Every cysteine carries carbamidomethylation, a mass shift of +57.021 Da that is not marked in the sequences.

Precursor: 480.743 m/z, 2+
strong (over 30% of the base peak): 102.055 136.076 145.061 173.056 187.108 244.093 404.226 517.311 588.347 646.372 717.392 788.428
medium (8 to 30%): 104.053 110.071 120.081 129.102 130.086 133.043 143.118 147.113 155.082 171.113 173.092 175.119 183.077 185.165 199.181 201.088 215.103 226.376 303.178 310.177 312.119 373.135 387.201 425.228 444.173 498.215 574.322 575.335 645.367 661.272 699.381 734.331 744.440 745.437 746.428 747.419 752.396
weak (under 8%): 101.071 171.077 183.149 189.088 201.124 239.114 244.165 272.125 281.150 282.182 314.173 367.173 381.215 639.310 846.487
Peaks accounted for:
ion	m/z
y1 +R	175.12
y2 +Q	303.18
y3 +T	404.23
y4 +L	517.31
y5 +A	588.35
y6 +E	717.39
y7 +A	788.43
b1 +(carb)-E	173.06
b2 +A	244.09
b3 +E	373.14
b4 +A	444.17
y3-17	387.20
y6-18	699.38
a1	145.06
internal AE-28	173.09
internal AE-18	183.08
internal AE	201.09
internal AEA	272.13
internal EAL	314.17
Q immonium	101.07
E immonium	102.06
Top candidate: (carb)-EAEALTQR
Probability: 90%
Alternatives: none close
Modifications: carbamylation on the N-terminus; Elemental formula: C38H65N13O16; Theoretical neutral mass: 959.4672 Da; Bond coverage: 7 of 7; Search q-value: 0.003; Source protein: Myosin-14 (MYH14, Q7Z406); Organism: Homo sapiens; Neutral mass: 959.471 Da; Order taken from the database: none

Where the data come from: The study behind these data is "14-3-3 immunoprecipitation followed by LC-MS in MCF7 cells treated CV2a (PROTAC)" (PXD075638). The sample was sourced from Homo sapiens. The sample: strain: MCF7; material: cells; extract: pan-14-3-3 immunoprecipitation. Digestion of the proteins employed trypsin. Tandem mass spectra were obtained on Orbitrap Exploris 480 by means of HCD fragmentation.